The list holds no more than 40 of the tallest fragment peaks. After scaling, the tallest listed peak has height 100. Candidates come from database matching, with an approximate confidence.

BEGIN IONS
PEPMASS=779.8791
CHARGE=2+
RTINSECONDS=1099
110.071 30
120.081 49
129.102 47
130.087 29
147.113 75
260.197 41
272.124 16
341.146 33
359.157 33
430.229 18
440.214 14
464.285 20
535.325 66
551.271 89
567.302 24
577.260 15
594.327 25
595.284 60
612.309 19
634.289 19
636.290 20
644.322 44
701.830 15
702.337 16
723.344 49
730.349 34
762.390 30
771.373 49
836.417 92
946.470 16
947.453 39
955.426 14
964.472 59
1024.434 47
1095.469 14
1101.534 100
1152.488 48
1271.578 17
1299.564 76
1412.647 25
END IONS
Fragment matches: 147.11: y1, 260.20: y2, 464.29: y4, 535.33: y5, 836.42: y8, 964.47: y9, 1101.53: y10, 551.27: y10(2+), 644.32: y12(2+), 701.83: y13(2+), 730.35: y14(2+), 272.12: b3, 359.16: b4, 595.28: b6, 723.34: b7, 1024.43: b10, 1095.47: b11, 1152.49: b12, 1299.56: b13, 1412.65: b14, 130.09: y1-NH3, 946.47: y9-H2O, 947.45: y9-NH3, 341.15: b4-H2O, 440.21: b5-H2O, 129.10: a2, 771.37: precursor-NH3(2+), 110.07: H immonium, 120.08: F immonium, 702.34: y13(2+) M+1
Match: VGDSVHQGEDAGFIK
Probability correct: 99%
Chemical formula: C67H103N19O24; Cleavages seen: 12 of 14; Organism: Cellulophaga lytica

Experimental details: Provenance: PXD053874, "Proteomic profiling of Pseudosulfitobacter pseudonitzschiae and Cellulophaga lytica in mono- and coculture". The study covers Cellulophaga lytica and Pseudosulfitobacter pseudonitzschiae. Conditions of this sample: material: cells from agar colonies; medium: RMAR agar (1.2% agar). Enzymatic digestion was performed using trypsin. Spectra were acquired by HCD fragmentation; the instrument was Orbitrap Exploris 480.